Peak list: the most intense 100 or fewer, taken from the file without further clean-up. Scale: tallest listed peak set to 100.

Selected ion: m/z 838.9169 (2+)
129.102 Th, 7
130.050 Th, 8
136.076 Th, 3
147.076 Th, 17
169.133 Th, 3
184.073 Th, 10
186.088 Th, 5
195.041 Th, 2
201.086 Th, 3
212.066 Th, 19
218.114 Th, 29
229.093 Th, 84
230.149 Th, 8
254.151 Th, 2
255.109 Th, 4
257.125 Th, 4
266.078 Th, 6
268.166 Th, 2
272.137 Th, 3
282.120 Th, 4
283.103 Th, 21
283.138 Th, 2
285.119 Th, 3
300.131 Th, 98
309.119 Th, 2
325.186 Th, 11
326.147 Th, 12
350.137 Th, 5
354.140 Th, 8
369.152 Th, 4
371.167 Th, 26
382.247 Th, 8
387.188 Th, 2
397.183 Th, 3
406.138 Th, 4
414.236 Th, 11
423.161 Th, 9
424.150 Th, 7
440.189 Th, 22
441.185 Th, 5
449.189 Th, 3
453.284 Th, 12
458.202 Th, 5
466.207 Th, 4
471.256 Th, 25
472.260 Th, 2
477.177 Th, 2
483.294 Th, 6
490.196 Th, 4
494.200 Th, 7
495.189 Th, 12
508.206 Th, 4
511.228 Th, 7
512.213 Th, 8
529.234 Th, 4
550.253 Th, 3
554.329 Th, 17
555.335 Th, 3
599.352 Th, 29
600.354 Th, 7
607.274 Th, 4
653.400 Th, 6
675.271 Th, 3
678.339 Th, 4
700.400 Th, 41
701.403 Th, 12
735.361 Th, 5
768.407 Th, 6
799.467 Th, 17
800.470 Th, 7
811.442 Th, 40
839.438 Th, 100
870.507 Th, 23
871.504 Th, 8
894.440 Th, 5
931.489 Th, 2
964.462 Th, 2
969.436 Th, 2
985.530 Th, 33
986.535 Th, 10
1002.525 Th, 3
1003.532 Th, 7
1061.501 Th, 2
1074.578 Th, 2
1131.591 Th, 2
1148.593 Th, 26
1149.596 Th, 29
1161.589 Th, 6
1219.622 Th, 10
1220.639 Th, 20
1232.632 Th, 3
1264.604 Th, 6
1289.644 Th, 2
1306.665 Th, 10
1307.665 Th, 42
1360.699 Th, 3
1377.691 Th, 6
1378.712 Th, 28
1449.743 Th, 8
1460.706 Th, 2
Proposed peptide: NNAASAYDAVTKGPVAQ
Match confidence: 0.99
Modified residues: none; Chemical formula: C71H113N21O26; Mass error: +1.6 ppm; Explained intensity: 61%; Cleavages seen: 14 of 16; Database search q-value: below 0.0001; Source protein: Reticulon-like protein (SMACR_00989, A0A8S8ZN34); Organism: Sordaria macrospora; Residues the ladder does not order: P14-V15
Assignments: y1 = 147.076 | y2 = 218.114 | y4 = 414.236 | y5 = 471.256 | y6 = 599.352 | y7 = 700.400 | y8 = 799.467 | y9 = 870.507 | y10 = 985.530 | y11 = 1148.593 | y12 = 1219.622 | y13 = 1306.665 | y14 = 1377.691 | b2 = 229.093 | b3 = 300.131 | b4 = 371.167 | b5 = 458.202 | b6 = 529.234 | y1-NH3 = 130.050 | y2-NH3 = 201.086 | y13-NH3 = 1289.644 | b2-NH3 = 212.066 | b3-H2O = 282.120 | b3-NH3 = 283.103 | b4-NH3 = 354.140 | b5-H2O = 440.189 | b6-H2O = 511.228 | b6-NH3 = 512.213 | b7-NH3 = 675.271 | a3 = 272.137 | NA internal = 186.088 | TK internal = 230.149 | GPV internal = 254.151 | NAA internal = 257.125 | PVA internal = 268.166 | GPVA internal = 325.186 | AYD internal = 350.137 | KGPV internal = 382.247 | DAVT internal = 387.188 | imm. Y = 136.076 | y5 iso1 = 472.260 | y6 iso1 = 600.354 | y7 iso1 = 701.403 | y8 iso1 = 800.470 | y9 iso1 = 871.504 | y10 iso1 = 986.535 | y11 iso1 = 1149.596

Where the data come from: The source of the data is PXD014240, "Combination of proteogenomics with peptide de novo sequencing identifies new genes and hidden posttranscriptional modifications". The specimen is from Sordaria macrospora. Sample details: strain: R19027 (wild type); genotype: wild type; genome: PRJNA391581; material: mycelium; time: 7 days; medium: BMM liquid medium; method: trypsin digestion, pH 8. For digestion, trypsin was used.